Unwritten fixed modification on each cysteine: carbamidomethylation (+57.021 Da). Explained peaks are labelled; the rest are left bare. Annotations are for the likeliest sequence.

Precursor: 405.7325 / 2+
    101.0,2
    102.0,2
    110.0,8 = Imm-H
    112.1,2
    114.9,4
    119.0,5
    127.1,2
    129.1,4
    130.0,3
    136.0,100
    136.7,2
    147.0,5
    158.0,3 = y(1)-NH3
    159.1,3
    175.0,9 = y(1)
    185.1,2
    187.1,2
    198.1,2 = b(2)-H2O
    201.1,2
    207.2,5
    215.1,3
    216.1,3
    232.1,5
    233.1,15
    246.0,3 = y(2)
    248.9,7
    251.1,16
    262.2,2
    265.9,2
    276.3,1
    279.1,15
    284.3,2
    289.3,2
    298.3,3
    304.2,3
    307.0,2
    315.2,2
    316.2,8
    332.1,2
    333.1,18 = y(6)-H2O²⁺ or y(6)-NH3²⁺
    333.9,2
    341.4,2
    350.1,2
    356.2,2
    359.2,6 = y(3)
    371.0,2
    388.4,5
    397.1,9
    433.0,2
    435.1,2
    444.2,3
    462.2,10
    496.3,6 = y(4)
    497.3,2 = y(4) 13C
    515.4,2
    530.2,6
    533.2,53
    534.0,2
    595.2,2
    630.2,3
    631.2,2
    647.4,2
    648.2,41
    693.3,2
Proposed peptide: QSVHLAR
Chance of being right: 0.90
Lower-ranked matches: none
Chemical formula: C34H59N13O10 | Theoretical neutral mass: 809.4508 Da | Explained intensity: 13% | Bonds covered: 4 of 6 | Protein match: Progesterone-induced-blocking factor 1 (PIBF1, Q8WXW3) | Protein positions: 576-582 | Taxon: Homo sapiens | Order not shown by the fragments: Q1-V3

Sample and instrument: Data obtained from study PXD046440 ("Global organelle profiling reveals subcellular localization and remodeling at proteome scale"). Species listed for the study: Homo sapiens and Human coronavirus OC43. The study maps the subcellular location of human proteins by immuno-capture of organelles and subcellular structures from HEK293 cells carrying CRISPR-introduced endogenous tags, followed by mass spectrometry. It also profiles how protein localization changes after infection with coronavirus OC43. A centrifugation-based nuclear/organelle/cytosol fractionation complements the immunoprecipitations. Recorded for this sample: strain: HEK293; material: cells. Digestion of the proteins employed trypsin. Instrument: Orbitrap Fusion Lumos; fragmentation: HCD. Fragment tolerance: 0.5 m/z.